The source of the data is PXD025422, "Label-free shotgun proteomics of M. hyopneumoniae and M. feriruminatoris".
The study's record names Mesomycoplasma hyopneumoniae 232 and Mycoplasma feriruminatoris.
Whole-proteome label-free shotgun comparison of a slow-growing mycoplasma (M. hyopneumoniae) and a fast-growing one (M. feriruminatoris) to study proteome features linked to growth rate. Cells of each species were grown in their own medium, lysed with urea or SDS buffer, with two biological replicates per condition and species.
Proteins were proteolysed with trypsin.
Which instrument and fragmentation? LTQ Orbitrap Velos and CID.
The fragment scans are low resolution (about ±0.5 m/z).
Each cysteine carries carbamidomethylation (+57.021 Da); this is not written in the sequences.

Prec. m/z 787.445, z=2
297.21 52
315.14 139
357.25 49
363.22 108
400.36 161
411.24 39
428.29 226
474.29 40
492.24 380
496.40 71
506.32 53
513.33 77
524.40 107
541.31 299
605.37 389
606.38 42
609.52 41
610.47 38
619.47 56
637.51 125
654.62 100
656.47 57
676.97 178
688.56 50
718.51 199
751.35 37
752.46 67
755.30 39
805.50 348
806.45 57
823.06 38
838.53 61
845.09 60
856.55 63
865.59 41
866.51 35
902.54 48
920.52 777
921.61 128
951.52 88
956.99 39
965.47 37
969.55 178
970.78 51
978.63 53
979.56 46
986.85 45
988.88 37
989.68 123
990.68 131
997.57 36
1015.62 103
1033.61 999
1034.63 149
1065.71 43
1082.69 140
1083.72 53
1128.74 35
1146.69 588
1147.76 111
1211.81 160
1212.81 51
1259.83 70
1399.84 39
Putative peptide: ISNIILDSLIESTR, very strong
Elemental formula: C68H120N18O24; Monoisotopic mass: 1572.8723 Da; Backbone bonds with an ion: 10 of 13; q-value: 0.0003; Protein: Lipoprotein B (mhp390, Q600R4); Species: Mesomycoplasma hyopneumoniae; Order not shown by the fragments: I1-N3, S12-T13
Peak assignments: b3-H2O (297.21) | b3 (315.14) | y3 (363.22) | a4 (400.36) | b4-NH3 (411.24) | b4 (428.29) | y4-H2O (474.29) | y4 (492.24) | a5 (513.33) | b5-NH3 (524.40) | b5 (541.31) | y5 (605.37) | y5 M+1 (606.38) | b6-NH3 (637.51) | b6 (654.62) | y6 (718.51) | b7-NH3 (752.46) | y7 (805.50) | y7 M+1 (806.45) | b8-H2O (838.53) | b8 (856.55) | y8-H2O (902.54) | y8 (920.52) | y8 M+1 (921.61) | b9-H2O (951.52) | b9 (969.55) | y9-H2O (1015.62) | y9 (1033.61) | y9 M+1 (1034.63) | b10-NH3 (1065.71) | b10 (1082.69) | b10 M+1 (1083.72) | y10-H2O (1128.74) | y10 (1146.69) | y10 M+1 (1147.76) | b11 (1211.81) | b11 M+1 (1212.81) | y11 (1259.83) | b13 (1399.84)